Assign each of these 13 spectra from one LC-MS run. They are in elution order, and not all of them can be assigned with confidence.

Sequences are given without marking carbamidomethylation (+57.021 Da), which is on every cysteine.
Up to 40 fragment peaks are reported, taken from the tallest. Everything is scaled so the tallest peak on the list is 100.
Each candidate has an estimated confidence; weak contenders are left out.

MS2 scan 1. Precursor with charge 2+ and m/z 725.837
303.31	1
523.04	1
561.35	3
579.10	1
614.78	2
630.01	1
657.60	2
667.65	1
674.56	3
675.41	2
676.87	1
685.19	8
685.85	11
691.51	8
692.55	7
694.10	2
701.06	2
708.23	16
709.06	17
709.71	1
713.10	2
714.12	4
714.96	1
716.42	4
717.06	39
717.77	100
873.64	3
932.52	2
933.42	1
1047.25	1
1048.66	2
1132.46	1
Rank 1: QM[Oxidation]KDKQDEEQR, 45%
Neutral mass: 1449.659 Da
Assignments:
y4 561.35
y7 932.52
precursor-H2O²⁺ 717.06
precursor-NH3²⁺ 717.77
y7 M+1 933.42

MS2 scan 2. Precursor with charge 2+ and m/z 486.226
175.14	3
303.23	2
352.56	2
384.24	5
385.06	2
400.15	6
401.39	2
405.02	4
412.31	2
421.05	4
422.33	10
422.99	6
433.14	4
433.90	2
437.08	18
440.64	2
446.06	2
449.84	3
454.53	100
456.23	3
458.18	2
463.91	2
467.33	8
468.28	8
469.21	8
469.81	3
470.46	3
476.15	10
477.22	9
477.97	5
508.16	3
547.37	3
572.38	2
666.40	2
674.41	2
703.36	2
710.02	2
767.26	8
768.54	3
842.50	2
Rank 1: GM[Oxidation]GYM[Oxidation]PKR, 90%
Explained intensity: 10%; Neutral mass: 970.437 Da
Assignments:
y1 175.14
y3 400.15
y4 547.37
y6 767.26
y6²⁺ 384.24

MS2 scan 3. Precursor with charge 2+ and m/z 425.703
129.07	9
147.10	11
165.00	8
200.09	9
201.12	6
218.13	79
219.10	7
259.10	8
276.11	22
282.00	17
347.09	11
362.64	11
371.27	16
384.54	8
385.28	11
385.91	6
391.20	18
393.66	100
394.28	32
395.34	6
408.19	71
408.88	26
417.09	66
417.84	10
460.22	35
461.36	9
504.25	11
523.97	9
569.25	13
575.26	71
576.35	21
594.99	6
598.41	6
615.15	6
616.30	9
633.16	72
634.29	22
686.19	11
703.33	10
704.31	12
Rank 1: M[Oxidation]VQEAEK, 60%
Neutral mass: 849.391 Da
Assignments:
y1 147.10
y2 276.11
y6 703.33
b4 504.25
b5 575.26
b6 704.31
y1-H2O 129.07
y2-NH3 259.10
b6-H2O 686.19
y3 or a3 347.09
precursor-H2O²⁺ 417.09
b5 M+1 576.35

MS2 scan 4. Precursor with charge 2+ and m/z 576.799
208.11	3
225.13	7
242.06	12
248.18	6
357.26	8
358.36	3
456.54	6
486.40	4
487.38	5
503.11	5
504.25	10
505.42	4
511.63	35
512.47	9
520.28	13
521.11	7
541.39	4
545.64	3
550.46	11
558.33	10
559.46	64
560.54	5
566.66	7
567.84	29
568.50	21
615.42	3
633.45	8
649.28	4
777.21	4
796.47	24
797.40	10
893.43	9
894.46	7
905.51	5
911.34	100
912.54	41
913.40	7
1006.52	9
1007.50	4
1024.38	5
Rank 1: LQDYEQKTK, 99%
Explained intensity: 61%; Protein match: Ezrin (Ezr, P26040); Neutral mass: 1151.583 Da
Assignments:
y2 248.18
y4 504.25
y5 633.45
y6 796.47
y7 911.34
y7²⁺ 456.54
b2 242.06
b3 357.26
b4 520.28
b5 649.28
b6 777.21
b7 905.51
b8 1006.52
y4-H2O 486.40
y4-NH3 487.38
y5-H2O 615.42
y7-H2O 893.43
y8-H2O²⁺ 511.63
b2-NH3 225.13
b4-NH3 503.11
precursor-H2O²⁺ 567.84
y4 M+1 505.42
y6 M+1 797.40
b8 M+1 1007.50

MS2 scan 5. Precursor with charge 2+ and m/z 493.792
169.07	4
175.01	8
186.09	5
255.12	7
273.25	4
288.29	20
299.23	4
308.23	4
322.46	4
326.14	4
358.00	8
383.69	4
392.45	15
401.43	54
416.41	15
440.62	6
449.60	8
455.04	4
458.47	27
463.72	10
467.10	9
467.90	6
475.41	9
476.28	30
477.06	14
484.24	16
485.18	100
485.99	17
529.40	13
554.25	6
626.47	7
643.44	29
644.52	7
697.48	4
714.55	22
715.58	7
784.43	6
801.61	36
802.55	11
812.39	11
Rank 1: ANSANLKLR, 99%
Explained intensity: 74%; Neutral mass: 985.569 Da
Assignments:
y1 175.01
y2 288.29
y3 416.41
y4 529.40
y5 643.44
y5²⁺ 322.46
y6 714.55
y6²⁺ 358.00
y7 801.61
y7²⁺ 401.43
b2 186.09
b3 273.25
b8 812.39
y5-NH3 626.47
y6-NH3 697.48
y7-H2O²⁺ 392.45
b2-NH3 169.07
b3-H2O 255.12
b4-H2O 326.14
b6-NH3 554.25
y8²⁺ or b5 458.47
precursor-H2O²⁺ 485.18
y5 M+1 644.52
y6 M+1 715.58
y7 M+1 802.55

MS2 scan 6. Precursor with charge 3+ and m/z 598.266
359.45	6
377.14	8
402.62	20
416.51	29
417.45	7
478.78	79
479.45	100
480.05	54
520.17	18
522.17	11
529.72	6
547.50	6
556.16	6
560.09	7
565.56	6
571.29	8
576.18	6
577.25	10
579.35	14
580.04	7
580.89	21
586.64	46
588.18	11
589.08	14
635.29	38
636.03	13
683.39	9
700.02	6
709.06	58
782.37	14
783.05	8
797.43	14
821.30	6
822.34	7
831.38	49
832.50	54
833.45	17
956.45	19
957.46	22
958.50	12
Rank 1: DNM[Oxidation]FSGSKINYTEDR, 90%
Explained intensity: 21%; Protein match: Glucose-6-phosphate isomerase (Gpi1, B2RXT5); Neutral mass: 1791.776 Da
Assignments:
y5 683.39
y6 797.43
y11²⁺ 635.29
y12²⁺ 709.06
y13²⁺ 782.37
y13³⁺ 522.17
y14³⁺ 560.09
b3 377.14
y12-H2O²⁺ 700.02
y4 or y8²⁺ 520.17

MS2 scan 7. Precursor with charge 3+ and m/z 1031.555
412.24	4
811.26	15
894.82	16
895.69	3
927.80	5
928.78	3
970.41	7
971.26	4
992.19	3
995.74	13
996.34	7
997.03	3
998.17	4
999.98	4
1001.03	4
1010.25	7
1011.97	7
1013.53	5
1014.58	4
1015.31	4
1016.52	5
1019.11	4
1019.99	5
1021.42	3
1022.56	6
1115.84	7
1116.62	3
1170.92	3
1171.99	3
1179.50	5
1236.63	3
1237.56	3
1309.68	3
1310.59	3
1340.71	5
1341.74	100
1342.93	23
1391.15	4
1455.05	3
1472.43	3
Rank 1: AIGAVPLIQGEYM[Oxidation]IPCEKVSSLPTVYLK, 90%
Explained intensity: 19%; Neutral mass: 3091.643 Da
Assignments:
y14²⁺ 811.26
y17²⁺ 1022.56
y19²⁺ 1115.84
y20²⁺ 1179.50
y23³⁺ 894.82
y26²⁺ 1455.05
b5 412.24
y17-H2O²⁺ 1013.53

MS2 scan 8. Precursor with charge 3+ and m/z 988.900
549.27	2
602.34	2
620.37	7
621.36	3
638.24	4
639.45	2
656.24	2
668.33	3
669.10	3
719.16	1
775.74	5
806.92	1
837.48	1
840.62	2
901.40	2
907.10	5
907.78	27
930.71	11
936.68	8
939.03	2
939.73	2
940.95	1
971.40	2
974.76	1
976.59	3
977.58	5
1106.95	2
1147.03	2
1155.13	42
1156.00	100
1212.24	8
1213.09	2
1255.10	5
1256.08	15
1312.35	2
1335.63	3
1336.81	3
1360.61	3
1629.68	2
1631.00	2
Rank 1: ASSPISLPPVTHLDLTPSPDVPLTILKR, 90%
Explained intensity: 35%; Protein match: Legumain (Lgmn, O89017); Neutral mass: 2963.678 Da
Assignments:
y8 939.73
y12 1335.63
y12²⁺ 668.33
y14²⁺ 775.74
y21²⁺ 1155.13
y23²⁺ 1255.10
y25²⁺ 1360.61
y26³⁺ 936.68
b18²⁺ 907.78
b7-H2O 638.24
y12 M+1 1336.81

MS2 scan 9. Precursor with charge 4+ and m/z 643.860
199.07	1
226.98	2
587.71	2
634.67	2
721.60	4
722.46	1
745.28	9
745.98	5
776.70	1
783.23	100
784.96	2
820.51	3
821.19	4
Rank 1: ILLANFLAQTEALM[Oxidation]KGKLPEEAR, 90%
Explained intensity: 87%; Neutral mass: 2571.411 Da
Assignments:
y19³⁺ 721.60
y20³⁺ 745.28
y21³⁺ 783.23
y22³⁺ 820.51
b2 226.98

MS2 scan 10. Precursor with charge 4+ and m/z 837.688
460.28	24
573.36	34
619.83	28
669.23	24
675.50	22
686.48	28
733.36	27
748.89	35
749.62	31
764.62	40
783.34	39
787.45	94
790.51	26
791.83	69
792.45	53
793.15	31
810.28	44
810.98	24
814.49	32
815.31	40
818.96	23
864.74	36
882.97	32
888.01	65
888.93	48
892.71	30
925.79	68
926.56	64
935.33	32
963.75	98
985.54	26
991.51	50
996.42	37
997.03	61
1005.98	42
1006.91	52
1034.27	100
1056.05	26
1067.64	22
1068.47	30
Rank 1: LAPITSDPTEAAAVGAVEASFKCCSGAIIVLTK, 90%
Explained intensity: 25%; Protein match: Pyruvate kinase PKM (Pkm, P52480); Neutral mass: 3346.723 Da
Assignments:
y4 460.28
y5 573.36
y6 686.48
y8 814.49
y12²⁺ 675.50
y16²⁺ 892.71
y19²⁺ 1005.98
y20²⁺ 1056.05
y29³⁺ 985.54
b13²⁺ 619.83
b16²⁺ 733.36
b17²⁺ 783.34
b19²⁺ 882.97
a11 1068.47

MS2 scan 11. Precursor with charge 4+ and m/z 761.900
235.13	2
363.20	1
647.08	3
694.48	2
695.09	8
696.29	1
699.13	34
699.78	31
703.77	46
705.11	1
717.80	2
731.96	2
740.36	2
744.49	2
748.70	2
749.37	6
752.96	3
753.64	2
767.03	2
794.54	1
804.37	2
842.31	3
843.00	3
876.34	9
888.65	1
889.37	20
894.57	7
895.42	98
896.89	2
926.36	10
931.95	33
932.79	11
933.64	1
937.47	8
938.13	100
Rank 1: SFQGTNLFLVAVHELGHSLGLQHSNNPK, 90%
Explained intensity: 38%; Protein match: Macrophage metalloelastase (Mmp12, P34960); Neutral mass: 3043.571 Da
Assignments:
y8 937.47
y13²⁺ 695.09
y22³⁺ 804.37
y23³⁺ 842.31
b8 895.42
b17²⁺ 926.36
b20³⁺ 703.77

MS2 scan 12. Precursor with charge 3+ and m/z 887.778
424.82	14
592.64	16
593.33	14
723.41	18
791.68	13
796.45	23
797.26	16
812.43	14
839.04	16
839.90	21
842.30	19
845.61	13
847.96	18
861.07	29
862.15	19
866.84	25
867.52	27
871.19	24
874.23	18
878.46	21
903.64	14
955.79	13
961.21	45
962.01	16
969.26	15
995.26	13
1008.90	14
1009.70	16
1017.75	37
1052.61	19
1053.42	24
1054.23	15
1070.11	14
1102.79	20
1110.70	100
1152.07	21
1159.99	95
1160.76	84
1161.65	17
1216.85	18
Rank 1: GATIVDALDTLFIM[Oxidation]GM[Oxidation]KTEFQEAK, 90%
Explained intensity: 36%; Neutral mass: 2660.312 Da
Assignments:
y13²⁺ 796.45
y15²⁺ 903.64
y16²⁺ 961.21
y17²⁺ 1017.75
y19²⁺ 1110.70
y20²⁺ 1159.99
y21²⁺ 1216.85
b11-H2O 1052.61

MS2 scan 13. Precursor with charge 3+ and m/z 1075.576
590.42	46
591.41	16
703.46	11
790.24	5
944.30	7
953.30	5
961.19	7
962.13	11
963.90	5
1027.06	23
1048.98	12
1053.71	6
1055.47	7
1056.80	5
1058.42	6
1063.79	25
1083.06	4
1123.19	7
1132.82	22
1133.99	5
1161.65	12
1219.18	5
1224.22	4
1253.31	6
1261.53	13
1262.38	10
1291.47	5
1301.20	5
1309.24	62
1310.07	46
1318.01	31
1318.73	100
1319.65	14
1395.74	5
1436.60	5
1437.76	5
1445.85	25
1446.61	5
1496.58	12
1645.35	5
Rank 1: AVINSAGYKVLTSVDQYLELVGNSLPGTTSK, 90%
Explained intensity: 44%; Protein match: Protein Niban 2 (Niban2, Q8R1F1); Neutral mass: 3223.706 Da
Assignments:
y6 590.42
y7 703.46
y18²⁺ 961.19
y20²⁺ 1055.47
b18²⁺ 962.13
b20²⁺ 1083.06
b21²⁺ 1132.82
b24²⁺ 1261.53
b25²⁺ 1318.01
b28²⁺ 1445.85
b29²⁺ 1496.58
b25-H2O²⁺ 1309.24
y6 M+1 591.41

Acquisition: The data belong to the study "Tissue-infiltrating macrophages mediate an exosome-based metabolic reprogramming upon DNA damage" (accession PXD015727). The sample was prepared from Mus musculus. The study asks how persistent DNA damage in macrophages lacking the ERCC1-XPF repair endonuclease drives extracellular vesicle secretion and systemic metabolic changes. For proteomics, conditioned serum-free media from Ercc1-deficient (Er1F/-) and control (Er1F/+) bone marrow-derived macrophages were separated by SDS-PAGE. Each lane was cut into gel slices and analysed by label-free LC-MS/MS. Recorded for this sample: run type: fraction series; material: bone marrow-derived macrophage conditioned medium; medium: serum-free medium; time: 24 hours culture; extract: SDS-PAGE gel slices, in-gel trypsin digest. Proteins were cut into peptides with trypsin. Source instrument: LTQ Orbitrap. MS2 resolution: low (0.5 m/z tolerance).